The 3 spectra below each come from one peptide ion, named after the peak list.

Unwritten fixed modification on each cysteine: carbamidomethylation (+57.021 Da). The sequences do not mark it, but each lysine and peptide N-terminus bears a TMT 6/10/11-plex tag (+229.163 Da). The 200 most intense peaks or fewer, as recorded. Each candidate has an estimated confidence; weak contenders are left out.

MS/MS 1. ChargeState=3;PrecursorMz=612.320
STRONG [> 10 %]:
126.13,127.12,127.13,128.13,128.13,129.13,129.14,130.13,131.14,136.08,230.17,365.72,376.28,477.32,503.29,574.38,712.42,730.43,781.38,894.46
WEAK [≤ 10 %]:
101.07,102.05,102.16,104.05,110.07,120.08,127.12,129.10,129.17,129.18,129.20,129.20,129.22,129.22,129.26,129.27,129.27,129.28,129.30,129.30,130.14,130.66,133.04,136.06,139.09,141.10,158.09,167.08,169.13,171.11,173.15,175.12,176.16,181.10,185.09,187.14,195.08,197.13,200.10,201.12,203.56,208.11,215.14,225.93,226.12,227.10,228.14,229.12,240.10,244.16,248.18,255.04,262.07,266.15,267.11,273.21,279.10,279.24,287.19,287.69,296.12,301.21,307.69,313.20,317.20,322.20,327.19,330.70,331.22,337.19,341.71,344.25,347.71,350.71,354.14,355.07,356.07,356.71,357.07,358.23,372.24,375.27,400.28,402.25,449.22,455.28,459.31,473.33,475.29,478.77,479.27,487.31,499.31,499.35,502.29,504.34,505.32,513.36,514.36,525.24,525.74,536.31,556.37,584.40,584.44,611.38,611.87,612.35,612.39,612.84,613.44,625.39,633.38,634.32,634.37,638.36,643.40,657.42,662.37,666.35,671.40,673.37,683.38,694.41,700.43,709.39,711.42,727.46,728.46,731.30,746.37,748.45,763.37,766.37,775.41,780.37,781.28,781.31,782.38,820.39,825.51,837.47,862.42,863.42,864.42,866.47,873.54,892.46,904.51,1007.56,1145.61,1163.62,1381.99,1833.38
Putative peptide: AAMYDIISS[Phospho]PTK
Probability correct: 0.99
Bonds covered: 9 of 11
Order not fixed by the main ion series: I7-S9
Matched peaks: 781.38 b5, 894.46 b6, 376.28 y1, 503.29 b3, 230.17 intact tag, 574.38 y3, 477.32 y2, 128.13 reporter, 136.08 immonium Y, 365.72 y5-H3PO4++, 130.13 reporter, 730.43 y5-H3PO4, 129.14 reporter, 128.13 reporter, 129.13 reporter, 126.13 reporter, 127.12 reporter, 127.13 reporter, 131.14 reporter, 130.14 reporter, 322.20 y4-H3PO4++, 643.40 y4-H3PO4, 666.35 b4, 372.24 b2, 287.69 y3++, 301.21 b1, 279.10 int YD, 782.38 b5 13C, 459.31 y2-H2O, 866.47 a6, 344.25 a2, 273.21 a1, 475.29 a3, 556.37 y3-H2O, 201.12 int IS, 763.37 b5-H2O, 229.12 int DI, 104.05 immonium M, 255.04 int SS[Phospho], 127.12 reporter

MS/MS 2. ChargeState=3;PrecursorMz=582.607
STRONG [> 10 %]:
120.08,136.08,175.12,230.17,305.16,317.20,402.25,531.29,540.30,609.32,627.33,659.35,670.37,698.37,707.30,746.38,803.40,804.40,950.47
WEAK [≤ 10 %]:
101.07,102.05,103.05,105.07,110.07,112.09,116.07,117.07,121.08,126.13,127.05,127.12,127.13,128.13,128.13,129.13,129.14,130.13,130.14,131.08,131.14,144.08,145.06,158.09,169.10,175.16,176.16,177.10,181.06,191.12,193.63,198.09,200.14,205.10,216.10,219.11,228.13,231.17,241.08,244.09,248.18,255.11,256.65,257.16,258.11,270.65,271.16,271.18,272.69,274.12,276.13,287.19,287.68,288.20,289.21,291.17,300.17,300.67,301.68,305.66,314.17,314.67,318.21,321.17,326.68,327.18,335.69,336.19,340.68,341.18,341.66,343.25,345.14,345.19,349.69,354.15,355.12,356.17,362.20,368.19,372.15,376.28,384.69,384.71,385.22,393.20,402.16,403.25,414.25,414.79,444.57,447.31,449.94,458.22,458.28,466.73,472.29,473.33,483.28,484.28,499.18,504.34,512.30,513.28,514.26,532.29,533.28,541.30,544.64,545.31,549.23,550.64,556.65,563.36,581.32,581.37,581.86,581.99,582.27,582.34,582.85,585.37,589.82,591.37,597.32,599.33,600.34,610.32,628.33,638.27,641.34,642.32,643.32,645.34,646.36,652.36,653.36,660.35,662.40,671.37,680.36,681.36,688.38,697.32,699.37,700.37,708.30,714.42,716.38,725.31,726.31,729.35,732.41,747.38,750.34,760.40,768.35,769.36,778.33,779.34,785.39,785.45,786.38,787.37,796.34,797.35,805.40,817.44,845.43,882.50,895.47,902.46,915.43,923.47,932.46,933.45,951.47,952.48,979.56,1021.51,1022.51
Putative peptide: SPS[Phospho]GSAFGSQENLR
Probability correct: 0.99
Bonds covered: 12 of 13
Order not fixed by the main ion series: S3-G4
Matched peaks: 120.08 immonium F, 803.40 y7, 698.37 b6-H3PO4, 627.33 b5-H3PO4, 317.20 b1, 804.40 y7 13C, 950.47 y8, 175.12 y1, 531.29 y4, 746.38 y6, 230.17 intact tag, 707.30 b5-H2O, 540.30 b4-H3PO4, 402.25 y3, 659.35 y5, 951.47 y8 13C, 778.33 b6-H2O, 785.39 y7-H2O, 699.37 b6-H3PO4 13C, 128.13 reporter, 642.32 y5-NH3, 130.14 reporter, 121.08 immonium F 13C, 127.13 reporter, 129.14 reporter, 131.14 reporter, 128.13 reporter, 725.31 b5, 129.13 reporter, 628.33 b5-H3PO4 13C, 205.10 int FG, 126.13 reporter, 130.13 reporter, 127.12 reporter, 796.34 b6, 747.38 y6 13C, 191.12 int AF-CO, 101.07 immonium Q, 288.20 y2, 483.28 b3-H3PO4, 532.29 y4 13C, 216.10 int SQ, 768.35 a6, 385.22 y3-NH3, 932.46 y8-H2O, 145.06 int GS, 708.30 b5-H2O 13C, 660.35 y5 13C, 158.09 y1-NH3, 393.20 y7-H2O++, 177.10 int FG-CO, 271.18 y2-NH3, 321.17 y5-H2O++, 102.05 immonium E, 902.46 b8-H3PO4, 805.40 y7 13C2, 1021.51 y9, 318.21 b1 13C, 541.30 b4-H3PO4 13C, 219.11 int AF, 643.32 y5-NH3 13C, 779.34 b6-H2O 13C, 258.11 int QE, 127.05 int GS-H2O, 112.09 immonium R-NH3, 414.25 b2, 200.14 int NL-CO, 513.28 y4-H2O, 403.25 y3 13C, 845.43 b7-H3PO4, 198.09 int SQ-H2O, 228.13 int NL, 726.31 b5 13C, 1022.51 y9 13C, 244.09 int EN, 117.07 int GS-CO, 345.14 int SQE, 402.16 int GSQE, 952.48 y8 13C2, 700.37 b6-H3PO4 13C2, 769.36 a6 13C, 641.34 y5-H2O, 514.26 y4-NH3, 797.35 b6 13C, 372.15 int QEN, 638.27 b4, 484.28 b3-H3PO4 13C, 729.35 y6-NH3, 231.17 intact tag 13C, 276.13 int AFG, 466.73 y8-H2O++

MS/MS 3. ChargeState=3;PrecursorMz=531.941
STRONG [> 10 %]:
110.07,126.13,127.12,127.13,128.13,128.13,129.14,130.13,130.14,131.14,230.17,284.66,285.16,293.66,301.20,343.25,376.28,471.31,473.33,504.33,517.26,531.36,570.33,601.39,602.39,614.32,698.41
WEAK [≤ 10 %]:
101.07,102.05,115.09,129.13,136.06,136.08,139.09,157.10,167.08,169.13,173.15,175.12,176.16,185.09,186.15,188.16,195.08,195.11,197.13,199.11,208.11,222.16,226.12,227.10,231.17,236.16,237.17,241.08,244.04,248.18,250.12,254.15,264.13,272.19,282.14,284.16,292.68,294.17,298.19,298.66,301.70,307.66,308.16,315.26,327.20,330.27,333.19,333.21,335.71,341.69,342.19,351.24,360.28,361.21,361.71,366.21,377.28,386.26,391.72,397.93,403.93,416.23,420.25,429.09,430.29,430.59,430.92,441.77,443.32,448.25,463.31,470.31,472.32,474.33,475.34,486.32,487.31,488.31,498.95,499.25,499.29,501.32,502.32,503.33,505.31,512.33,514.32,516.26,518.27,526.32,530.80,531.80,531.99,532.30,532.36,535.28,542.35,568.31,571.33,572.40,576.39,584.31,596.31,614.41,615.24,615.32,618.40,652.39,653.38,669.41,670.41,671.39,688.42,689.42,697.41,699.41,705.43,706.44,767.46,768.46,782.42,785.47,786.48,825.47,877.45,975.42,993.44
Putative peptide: MSS[Phospho]PPPSPQK
Probability correct: 0.98
Bonds covered: 9 of 9
Order not fixed by the main ion series: none
Matched peaks: 517.26 b3-H3PO4, 376.28 y1, 230.17 intact tag, 601.39 y3, 131.14 reporter, 130.13 reporter, 130.14 reporter, 128.13 reporter, 127.12 reporter, 129.14 reporter, 128.13 reporter, 504.33 y2, 126.13 reporter, 127.13 reporter, 301.20 y3++, 614.32 b4-H3PO4, 602.39 y3 13C, 361.21 b1, 688.42 y4, 377.28 y1 13C, 785.47 y5, 518.27 b3-H3PO4 13C, 487.31 y2-NH3, 671.39 y4-NH3, 767.46 y5-H2O, 670.41 y4-H2O, 101.07 immonium Q, 327.20 y7+++, 129.13 reporter, 231.17 intact tag 13C, 786.48 y5 13C, 292.68 y3-NH3++, 333.21 a1, 689.42 y4 13C, 441.77 y6++, 615.24 b3, 301.70 y3++ 13C, 264.13 int PPS-H2O, 282.14 int PPS, 448.25 b2, 615.32 b4-H3PO4 13C, 335.71 y4-H2O++, 993.44 b7, 768.46 y5-H2O 13C, 488.31 y2-NH3 13C, 486.32 y2-H2O, 420.25 a2, 975.42 b7-H2O

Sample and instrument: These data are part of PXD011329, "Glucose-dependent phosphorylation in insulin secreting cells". Biological source: Rattus norvegicus. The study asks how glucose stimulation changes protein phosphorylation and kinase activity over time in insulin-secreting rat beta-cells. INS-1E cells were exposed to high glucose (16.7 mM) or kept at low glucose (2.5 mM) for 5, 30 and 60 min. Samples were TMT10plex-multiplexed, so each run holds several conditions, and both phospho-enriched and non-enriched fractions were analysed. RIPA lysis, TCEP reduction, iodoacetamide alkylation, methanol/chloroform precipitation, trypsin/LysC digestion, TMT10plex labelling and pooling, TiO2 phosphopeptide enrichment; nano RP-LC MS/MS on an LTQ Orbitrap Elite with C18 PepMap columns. Proteolysis was carried out with trypsin. Instrument = LTQ Orbitrap Elite.